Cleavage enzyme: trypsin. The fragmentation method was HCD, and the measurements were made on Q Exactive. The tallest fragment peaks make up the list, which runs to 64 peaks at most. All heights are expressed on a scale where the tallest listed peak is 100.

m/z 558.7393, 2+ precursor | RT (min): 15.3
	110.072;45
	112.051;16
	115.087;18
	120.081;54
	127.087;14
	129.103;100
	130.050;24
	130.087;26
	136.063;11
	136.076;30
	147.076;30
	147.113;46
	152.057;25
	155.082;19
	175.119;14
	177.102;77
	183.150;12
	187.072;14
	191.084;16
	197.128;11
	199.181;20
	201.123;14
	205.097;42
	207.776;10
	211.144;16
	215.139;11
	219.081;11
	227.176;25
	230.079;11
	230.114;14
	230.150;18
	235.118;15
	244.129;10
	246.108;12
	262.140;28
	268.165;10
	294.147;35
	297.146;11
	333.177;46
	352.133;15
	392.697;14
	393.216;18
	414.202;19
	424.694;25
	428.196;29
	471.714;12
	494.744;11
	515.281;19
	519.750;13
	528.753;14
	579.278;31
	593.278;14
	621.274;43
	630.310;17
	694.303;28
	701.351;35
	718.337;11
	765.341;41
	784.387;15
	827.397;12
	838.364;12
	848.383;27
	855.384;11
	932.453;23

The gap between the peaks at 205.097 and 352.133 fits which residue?
Subtraction gives 147.036, which matches the residue mass of methionine (M) with oxidation (147.035).

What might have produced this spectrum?
GFM[Oxidation]ADGEVM[Oxidation]K
Confidence: high

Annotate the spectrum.
147.11: y1
294.15: y2
393.22: y3
579.28: y5
694.30: y6
765.34: y7
205.10: b2
352.13: b3
129.10: y1-H2O
130.09: y1-NH3
230.15: y2-CH4SO
515.28: y5-CH4SO
630.31: y6-CH4SO
848.38: y8-CH4SO
177.10: a2
120.08: immonium F